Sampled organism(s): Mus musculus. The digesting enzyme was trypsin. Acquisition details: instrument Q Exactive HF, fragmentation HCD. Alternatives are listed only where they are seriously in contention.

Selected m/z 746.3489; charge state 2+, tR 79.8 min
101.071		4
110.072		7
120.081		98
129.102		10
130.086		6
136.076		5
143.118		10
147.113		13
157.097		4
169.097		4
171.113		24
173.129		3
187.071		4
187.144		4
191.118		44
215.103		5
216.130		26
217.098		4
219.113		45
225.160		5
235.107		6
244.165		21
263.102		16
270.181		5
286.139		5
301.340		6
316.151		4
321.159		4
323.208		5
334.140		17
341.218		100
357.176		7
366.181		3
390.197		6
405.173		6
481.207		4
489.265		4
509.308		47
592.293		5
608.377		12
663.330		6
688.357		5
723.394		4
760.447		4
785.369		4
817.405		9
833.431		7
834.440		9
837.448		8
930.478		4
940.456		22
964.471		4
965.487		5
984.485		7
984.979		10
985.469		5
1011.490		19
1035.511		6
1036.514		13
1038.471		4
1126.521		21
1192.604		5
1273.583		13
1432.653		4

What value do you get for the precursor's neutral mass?
Take the m/z, subtract 1.00728, multiply what remains by 2, and you get 1490.683 Da.

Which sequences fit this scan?
FAFDACNDVPAPPK
Estimated probability: 0.99

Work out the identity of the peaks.
y1 = 147.113; y2 = 244.165; y3 = 341.218; y5 = 509.308; y6 = 608.377; y8 = 837.448; y9 = 940.456; y10 = 1011.490; y11 = 1126.521; y12 = 1273.583; b2 = 219.113; b3 = 366.181; b4 = 481.207; y1-18 = 129.102; y1-17 = 130.086; y3-18 = 323.208; a2 = 191.118; internal PA = 169.097; internal DV = 215.103; internal FD-28 = 235.107; internal FD = 263.102; internal AFD = 334.140; internal AFDA = 405.173; F immonium = 120.081
Likely interfering peptide: ADIGVAMGIAGSDVSK (2+), giving b2 = 187.071; b4 = 357.176; y6 = 592.293; y7 = 663.330; y9 = 833.431; y10 = 964.471; y11 = 1035.511